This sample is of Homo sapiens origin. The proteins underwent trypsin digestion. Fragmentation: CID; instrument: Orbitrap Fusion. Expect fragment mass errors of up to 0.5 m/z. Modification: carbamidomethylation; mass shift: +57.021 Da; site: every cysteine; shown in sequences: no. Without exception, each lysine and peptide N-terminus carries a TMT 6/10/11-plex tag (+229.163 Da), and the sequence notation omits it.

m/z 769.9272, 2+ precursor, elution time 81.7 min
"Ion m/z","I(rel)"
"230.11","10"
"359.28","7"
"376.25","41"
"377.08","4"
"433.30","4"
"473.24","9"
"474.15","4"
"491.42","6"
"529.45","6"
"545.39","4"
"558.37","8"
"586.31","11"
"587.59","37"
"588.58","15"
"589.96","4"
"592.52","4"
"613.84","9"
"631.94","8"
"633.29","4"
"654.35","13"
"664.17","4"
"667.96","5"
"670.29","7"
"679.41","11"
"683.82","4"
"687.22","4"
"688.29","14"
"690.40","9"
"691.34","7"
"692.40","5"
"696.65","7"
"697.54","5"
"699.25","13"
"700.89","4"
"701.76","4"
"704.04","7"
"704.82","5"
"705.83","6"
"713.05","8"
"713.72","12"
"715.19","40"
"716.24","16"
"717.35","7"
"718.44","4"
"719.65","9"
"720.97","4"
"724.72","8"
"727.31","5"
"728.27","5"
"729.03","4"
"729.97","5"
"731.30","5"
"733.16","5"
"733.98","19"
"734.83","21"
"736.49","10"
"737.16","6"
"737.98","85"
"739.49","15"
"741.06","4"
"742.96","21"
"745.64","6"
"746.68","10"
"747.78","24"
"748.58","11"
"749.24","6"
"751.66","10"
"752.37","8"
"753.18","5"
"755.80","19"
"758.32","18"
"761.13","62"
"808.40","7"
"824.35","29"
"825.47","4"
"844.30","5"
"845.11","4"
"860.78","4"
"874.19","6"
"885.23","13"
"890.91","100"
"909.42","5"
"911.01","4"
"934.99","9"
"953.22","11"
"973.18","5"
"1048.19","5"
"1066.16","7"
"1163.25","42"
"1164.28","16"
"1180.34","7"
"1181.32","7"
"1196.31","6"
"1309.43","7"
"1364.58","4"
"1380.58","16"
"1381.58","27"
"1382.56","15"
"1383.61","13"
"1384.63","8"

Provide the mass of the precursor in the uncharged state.
1537.840 Da, the result of (m/z minus 1.00728) times 2.

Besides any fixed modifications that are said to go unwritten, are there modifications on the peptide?
Modifications to report: none.

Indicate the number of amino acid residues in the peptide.
Peptide length = 9 residues.

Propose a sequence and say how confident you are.
ENLEGLYDK
Match confidence: very strong, 99%

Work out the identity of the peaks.
761.13,p-H2O++
1163.25,b8
376.25,y1
715.19,b4
824.35,y5
1164.28,b8 13C
716.24,b4 13C
654.35,y3
885.23,b6
953.22,y6
586.31,b3
473.24,b2
558.37,a3
749.24,y4-H2O
825.47,y5 13C
377.08,y1 13C

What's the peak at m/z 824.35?
Ion y5 is the peak at m/z 824.35: the last 5 residues (GLYDK), charge 1+.